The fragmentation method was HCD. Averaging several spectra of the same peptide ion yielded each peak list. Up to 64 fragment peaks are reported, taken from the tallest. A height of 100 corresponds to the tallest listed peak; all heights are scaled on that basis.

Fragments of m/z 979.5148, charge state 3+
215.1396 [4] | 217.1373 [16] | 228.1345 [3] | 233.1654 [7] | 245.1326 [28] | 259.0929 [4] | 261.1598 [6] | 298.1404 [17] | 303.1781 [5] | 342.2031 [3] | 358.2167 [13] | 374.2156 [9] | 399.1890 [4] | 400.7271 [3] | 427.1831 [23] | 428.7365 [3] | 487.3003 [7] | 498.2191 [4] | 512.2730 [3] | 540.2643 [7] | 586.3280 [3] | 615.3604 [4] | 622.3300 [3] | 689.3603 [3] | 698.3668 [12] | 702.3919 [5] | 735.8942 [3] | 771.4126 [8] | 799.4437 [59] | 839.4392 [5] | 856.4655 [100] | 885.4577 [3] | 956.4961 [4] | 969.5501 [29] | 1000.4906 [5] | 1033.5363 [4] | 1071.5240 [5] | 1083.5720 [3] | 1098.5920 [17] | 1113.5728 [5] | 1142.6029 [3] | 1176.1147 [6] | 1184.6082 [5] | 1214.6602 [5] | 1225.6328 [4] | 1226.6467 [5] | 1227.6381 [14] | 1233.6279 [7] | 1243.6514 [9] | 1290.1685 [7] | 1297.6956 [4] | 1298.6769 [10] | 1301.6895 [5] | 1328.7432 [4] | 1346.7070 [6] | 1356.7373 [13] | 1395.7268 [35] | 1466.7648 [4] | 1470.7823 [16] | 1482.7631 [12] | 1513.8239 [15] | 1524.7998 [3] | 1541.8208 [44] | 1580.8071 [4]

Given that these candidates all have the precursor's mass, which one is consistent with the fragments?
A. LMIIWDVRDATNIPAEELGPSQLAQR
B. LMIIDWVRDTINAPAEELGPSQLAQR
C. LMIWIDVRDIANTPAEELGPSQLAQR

Which one? B, LMIIDWVRDTINAPAEELGPSQLAQR.

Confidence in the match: very strong
Ion assignments:
- 215.1396: int(TI)
- 217.1373: a2
- 228.1345: int(IN)
- 245.1326: b2
- 259.0929: int(EE)
- 298.1404: int(PAE)
- 303.1781: y2
- 342.2031: int(IID)
- 358.2167: b3
- 374.2156: y3
- 427.1831: int(PAEE)
- 428.7365: y8^2
- 487.3003: y4
- 540.2643: int(PAEEL)
- 586.3280: b5
- 615.3604: y5
- 622.3300: b10^2
- 689.3603: y13-H2O^2
- 698.3668: y13^2
- 702.3919: y6
- 735.8942: b12^2
- 771.4126: b13^2
- 799.4437: y7
- 839.4392: y8-NH3
- 856.4655: y8
- 969.5501: y9
- 1033.5363: y19^2
- 1098.5920: y10
- 1142.6029: b9
- 1176.1147: y21^2
- 1225.6328: b22^2
- 1227.6381: y11
- 1233.6279: y22^2
- 1243.6514: b10
- 1290.1685: y23^2
- 1298.6769: y12
- 1328.7432: a11
- 1346.7070: y24^2
- 1356.7373: b11
- 1395.7268: y13
- 1466.7648: y14
- 1470.7823: b12
- 1513.8239: a13
- 1524.7998: b13-NH3
- 1541.8208: b13
- 1580.8071: y15